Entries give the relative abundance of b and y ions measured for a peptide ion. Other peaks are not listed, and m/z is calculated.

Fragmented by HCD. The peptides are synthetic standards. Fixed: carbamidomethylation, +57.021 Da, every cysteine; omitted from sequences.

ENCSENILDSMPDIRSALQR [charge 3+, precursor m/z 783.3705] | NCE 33
  175.119 , 18 y1
  244.093 , 12 b2
  404.123 , 4 b3
  422.262 , 59 y7^2+
  479.775 , 2 y8^2+
  491.155 , 5 b4
  528.301 , 20 y9^2+
  574.331 , 2 y5
  593.822 , 7 y10^2+
  637.338 , 87 y11^2+
  694.851 , 46 y12^2+
  751.393 , 100 y13^2+
  807.935 , 35 y14^2+
  843.516 , 10 y7
  864.957 , 43 y15^2+
  929.478 , 28 y16^2+
  972.994 , 40 y17^2+
  1053.009 , 17 y18^2+

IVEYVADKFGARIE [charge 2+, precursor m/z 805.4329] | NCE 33
  148.060 , 2 y1
  213.160 , 66 b2
  261.145 , 1 y2
  342.202 , 63 b3
  410.737 , 3 y7^2+
  417.246 , 5 y3
  468.251 , 2 y8^2+
  488.283 , 4 y4
  503.769 , 10 y9^2+
  505.266 , 25 b4
  545.304 , 28 y5
  553.304 , 14 y10^2+
  604.334 , 5 b5
  634.835 , 28 y11^2+
  675.364 , 10 b12^2+
  675.371 , 10 b6
  692.373 , 44 y6
  699.357 , 37 y12^2+
  731.906 , 2 b13^2+
  748.891 , 26 y13^2+
  790.398 , 1 b7
  820.468 , 62 y7
  918.493 , 3 b8
  935.495 , 41 y8
  1006.532 , 100 y9
  1065.562 , 2 b9
  1105.600 , 48 y10
  1122.583 , 1 b10
  1268.663 , 31 y11
  1397.706 , 39 y12
  1496.774 , 4 y13

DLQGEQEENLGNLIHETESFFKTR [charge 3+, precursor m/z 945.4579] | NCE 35
  175.119 , 41 y1
  229.118 , 100 b2
  276.167 , 26 y2
  276.169 , 26 y4^2+
  357.177 , 50 b3
  404.262 , 20 y3
  414.198 , 34 b4
  543.241 , 20 b5
  551.330 , 21 y4
  572.785 , 4 y9^2+
  641.315 , 76 y10^2+
  671.299 , 4 b6
  697.857 , 18 y11^2+
  754.399 , 15 y12^2+
  785.430 , 38 y6
  800.342 , 12 b7
  811.420 , 14 y13^2+
  839.931 , 70 y14^2+
  896.473 , 28 y15^2+
  914.473 , 18 y7
  953.495 , 42 y16^2+
  1015.521 , 47 y8
  1018.016 , 38 y17^2+
  1082.537 , 42 y18^2+
  1144.563 , 52 y9
  1146.566 , 33 y19^2+
  1211.088 , 12 y20^2+
  1239.598 , 65 y21^2+
  1281.622 , 73 y10
  1394.706 , 19 y11

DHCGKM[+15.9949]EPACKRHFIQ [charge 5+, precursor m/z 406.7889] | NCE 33
  127.050 , 1 b2^2+
  147.076 , 49 y1
  249.097 , 6 b6^3+
  253.093 , 100 b2
  260.160 , 3 y2
  292.111 , 4 b7^3+
  299.624 , 7 b5^2+
  373.141 , 9 b6^2+
  413.124 , 22 b3
  437.663 , 29 b7^2+
  470.145 , 15 b4
  494.761 , 6 y7^2+
  530.279 , 3 y8^2+
  541.903 , 3 b13^3+
  578.806 , 2 y9^2+
  590.926 , 4 b14^3+
  598.240 , 16 b5

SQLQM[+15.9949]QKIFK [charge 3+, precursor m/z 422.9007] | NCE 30
  147.113 , 88 y1
  216.098 , 100 b2
  294.181 , 65 y2
  329.182 , 4 b3
  405.731 , 17 y6^2+
  407.265 , 28 y3
  469.760 , 26 y7^2+
  526.302 , 84 y8^2+
  535.360 , 18 y4
  663.419 , 19 y5
  810.454 , 45 y6
  938.513 , 4 y7

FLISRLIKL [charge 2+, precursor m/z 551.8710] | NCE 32
  132.102 , 15 y1
  260.197 , 31 y2
  261.160 , 31 b2
  421.795 , 7 y7^2+
  478.337 , 12 y8^2+
  617.377 , 12 b5
  729.498 , 48 y6
  730.461 , 20 b6
  842.582 , 100 y7
  843.545 , 65 b7
  955.666 , 10 y8